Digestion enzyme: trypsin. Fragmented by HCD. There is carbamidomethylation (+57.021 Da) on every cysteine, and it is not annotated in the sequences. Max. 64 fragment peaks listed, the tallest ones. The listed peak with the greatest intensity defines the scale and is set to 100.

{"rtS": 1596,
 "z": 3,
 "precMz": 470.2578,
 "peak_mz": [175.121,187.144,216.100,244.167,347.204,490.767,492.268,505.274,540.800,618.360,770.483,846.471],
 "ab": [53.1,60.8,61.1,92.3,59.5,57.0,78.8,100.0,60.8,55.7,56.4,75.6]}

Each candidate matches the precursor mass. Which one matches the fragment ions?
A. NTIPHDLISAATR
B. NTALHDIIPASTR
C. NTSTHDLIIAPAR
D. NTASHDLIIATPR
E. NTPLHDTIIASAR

Selected: A, NTIPHDLISAATR. Matched fragment ions of the b and y series: 8 for A, 3 for B, 2 for C, 2 for D and 4 for E.

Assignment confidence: almost certain, 99%
Identified fragments:
| m/z | ion |
|---|---|
| 175.121 | y1 |
| 216.100 | b2 |
| 347.204 | y3 |
| 492.268 | y9++ |
| 505.274 | y5 |
| 540.800 | y10++ |
| 618.360 | y6 |
| 846.471 | y8 |